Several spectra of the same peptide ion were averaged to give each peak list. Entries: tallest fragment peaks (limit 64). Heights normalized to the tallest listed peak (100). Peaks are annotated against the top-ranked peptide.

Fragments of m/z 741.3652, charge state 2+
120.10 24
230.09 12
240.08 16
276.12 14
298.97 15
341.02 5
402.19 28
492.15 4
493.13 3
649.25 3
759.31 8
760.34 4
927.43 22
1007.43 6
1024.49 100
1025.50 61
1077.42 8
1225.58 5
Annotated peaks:
mz,ion
230.09,a(2)
240.08,b(2)-H2O
402.19,y(4)
759.31,y(8)
760.34,y(8) isotope
927.43,y(10)
1007.43,y(11)-NH3
1024.49,y(11)
1025.50,y(11) isotope
Sequence: QEAEPPAGTQAPASK (confidence 90%)
Modified residues: none
Monoisotopic mass: 1480.7158 Da
Cleavages seen: 4 of 14

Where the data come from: Taxon: Zea mays. Fragmentation by HCD. Expect fragment mass errors of up to 0.5 m/z.